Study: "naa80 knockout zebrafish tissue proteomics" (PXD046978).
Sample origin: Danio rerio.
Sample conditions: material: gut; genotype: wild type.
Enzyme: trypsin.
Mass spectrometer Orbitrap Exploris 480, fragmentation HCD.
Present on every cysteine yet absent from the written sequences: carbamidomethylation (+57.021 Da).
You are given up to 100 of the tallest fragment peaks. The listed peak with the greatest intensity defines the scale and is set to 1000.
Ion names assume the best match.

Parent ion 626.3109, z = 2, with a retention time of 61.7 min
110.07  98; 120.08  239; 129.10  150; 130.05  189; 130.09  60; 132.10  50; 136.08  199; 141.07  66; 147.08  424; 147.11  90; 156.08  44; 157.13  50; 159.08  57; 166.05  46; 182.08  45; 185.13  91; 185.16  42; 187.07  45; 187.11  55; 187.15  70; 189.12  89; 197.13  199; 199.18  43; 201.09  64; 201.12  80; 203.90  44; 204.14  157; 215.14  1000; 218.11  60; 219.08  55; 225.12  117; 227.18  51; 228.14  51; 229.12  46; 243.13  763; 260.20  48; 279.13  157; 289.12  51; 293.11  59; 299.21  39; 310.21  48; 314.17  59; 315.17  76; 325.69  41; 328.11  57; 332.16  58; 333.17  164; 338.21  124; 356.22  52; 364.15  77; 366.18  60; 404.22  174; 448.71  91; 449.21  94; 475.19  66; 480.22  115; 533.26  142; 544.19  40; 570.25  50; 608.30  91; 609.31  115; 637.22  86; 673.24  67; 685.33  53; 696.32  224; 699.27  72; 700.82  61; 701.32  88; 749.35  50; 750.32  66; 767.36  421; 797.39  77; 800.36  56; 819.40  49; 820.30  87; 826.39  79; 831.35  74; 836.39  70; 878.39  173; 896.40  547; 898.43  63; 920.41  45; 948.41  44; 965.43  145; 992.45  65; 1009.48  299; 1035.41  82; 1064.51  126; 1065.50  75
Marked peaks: 147.11 -> y1 +K; 204.14 -> y2 +G; 333.17 -> y3 +E; 404.22 -> y4 +A; 533.26 -> y5 +E; 696.32 -> y6 +Y; 767.36 -> y7 +A; 896.40 -> y8 +E; 448.71 -> y8^2+; 1009.48 -> y9 +L; 243.13 -> b2 +EL; 356.22 -> b3 +L; 129.10 -> y1-H2O; 130.09 -> y1-NH3; 187.11 -> y2-NH3; 315.17 -> y3-H2O; 749.35 -> y7-H2O; 878.39 -> y8-H2O; 992.45 -> y9-NH3; 225.12 -> b2-H2O; 338.21 -> b3-H2O; 215.14 -> a2; 159.08 -> int(EG-CO); 187.07 -> int(EG); 199.18 -> int(LL-CO); 201.09 -> int(EA); 227.18 -> int(LL); 293.11 -> int(YE); 314.17 -> int(LEA); 364.15 -> int(EAY); 136.08 -> imm. Y; 449.21 -> y8^2+ isotope
Best candidate: ELLEAYEAEGK
Assignment confidence: 0.99
Mods: none
Chemical formula: C55H86N12O21
Monoisotopic mass: 1250.6030 Da
Error: +3.4 ppm
Species: Danio rerio
Measured neutral mass: 1250.607 Da
Order not fixed by the main ion series: E1-L2